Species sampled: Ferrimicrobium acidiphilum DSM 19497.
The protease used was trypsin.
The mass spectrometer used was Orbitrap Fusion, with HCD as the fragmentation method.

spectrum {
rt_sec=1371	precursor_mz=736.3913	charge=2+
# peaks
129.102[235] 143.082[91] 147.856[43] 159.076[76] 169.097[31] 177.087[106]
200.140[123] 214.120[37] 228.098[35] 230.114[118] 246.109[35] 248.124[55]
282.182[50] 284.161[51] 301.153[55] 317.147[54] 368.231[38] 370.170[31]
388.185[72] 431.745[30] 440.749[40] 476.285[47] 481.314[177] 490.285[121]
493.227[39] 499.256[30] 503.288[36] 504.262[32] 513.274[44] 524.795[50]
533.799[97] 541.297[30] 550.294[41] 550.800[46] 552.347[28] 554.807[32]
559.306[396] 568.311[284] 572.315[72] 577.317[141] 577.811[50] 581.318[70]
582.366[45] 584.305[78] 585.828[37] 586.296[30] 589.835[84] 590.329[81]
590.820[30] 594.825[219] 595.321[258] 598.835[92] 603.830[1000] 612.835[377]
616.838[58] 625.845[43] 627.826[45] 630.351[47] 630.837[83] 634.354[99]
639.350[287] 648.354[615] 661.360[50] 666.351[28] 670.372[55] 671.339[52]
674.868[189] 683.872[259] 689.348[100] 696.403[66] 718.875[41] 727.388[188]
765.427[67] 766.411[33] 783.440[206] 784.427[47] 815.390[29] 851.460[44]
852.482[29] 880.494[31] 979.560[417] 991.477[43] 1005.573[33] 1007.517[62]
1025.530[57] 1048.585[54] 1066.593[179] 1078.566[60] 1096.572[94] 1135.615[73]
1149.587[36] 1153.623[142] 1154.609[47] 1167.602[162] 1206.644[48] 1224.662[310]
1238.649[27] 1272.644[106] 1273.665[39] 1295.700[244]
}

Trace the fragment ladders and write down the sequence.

With a charge of 2+, the precursor at m/z 736.3913 amounts to 1470.768 Da as a neutral molecule.

For the y series, read from the C-terminus and start from water plus a proton (19.018):
y2 177.087: +158.069 = a mass that would fit A + S, or G + T
y3 248.124: +71.037 = A
y 493.227: +245.103 = a mass that would fit M + N
y 689.348: +196.121 = a mass that would fit P + V
y 991.477: +302.129 = an open gap
y 1272.644: +281.167 = an open gap
Gap from the last y ion to MH+: 199.13 = a mass that would fit A + K

Here is the b series, read from the N-terminus and starting from a proton (1.007):
b2 200.140: +199.133 = a mass that would fit A + K
b4 368.231: +168.091 = a mass that would fit A + P
b5 481.314: +113.083 = L/I
b6 582.366: +101.052 = T
b7 696.403: +114.037 = N
b8 783.440: +87.037 = S
b9 880.494: +97.054 = P
b10 979.560: +99.066 = V
b11 1066.593: +87.033 = S
b12 1153.623: +87.030 = S
b13 1224.662: +71.039 = A
b14 1295.700: +71.038 = A
Between the last b ion and the whole peptide (MH+ - H2O): 158.06 = a mass that would fit A + S, or G + T

Putting the steps together: {199.133}{168.091}LTNSPVSSAA{158.069}. This is not a full sequence. L = Leu or Ile.

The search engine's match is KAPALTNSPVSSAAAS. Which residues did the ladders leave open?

Gap 199.133 -> KA (199.132)
Gap 168.091 -> PA (168.090)
Gap 158.069 -> AS (158.069)
Total: 1470.768 Da calculated, 1470.768 Da from the precursor.

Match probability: 0.99
Annotated peaks: 177.087: y2, 248.124: y3, 493.227: y6, 689.348: y8, 991.477: y11, 1272.644: y14, 200.140: b2, 368.231: b4, 481.314: b5, 582.366: b6, 696.403: b7, 783.440: b8, 880.494: b9, 440.749: b9^2, 979.560: b10, 490.285: b10^2, 1066.593: b11, 533.799: b11^2, 1153.623: b12, 577.317: b12^2, 1224.662: b13, 612.835: b13^2, 1295.700: b14, 648.354: b14^2, 683.872: b15^2, 159.076: y2-18, 230.114: y3-18, 301.153: y4-18, 388.185: y5-18, 671.339: y8-18, 765.427: b8-18, 766.411: b8-17, 431.745: b9-18^2, 1048.585: b11-18, 524.795: b11-18^2, 1135.615: b12-18, 568.311: b12-18^2, 1206.644: b13-18, 603.830: b13-18^2, 639.350: b14-18^2, 674.868: b15-18^2, 727.388: precursor-18^2, 143.082: internal AA, 169.097: internal AP, 214.120: internal AAA, 228.098: internal SSA-18, 246.109: internal SSA, 282.182: internal PAL, 284.161: internal SPV, 317.147: internal SSAA, 584.305: internal PALTNS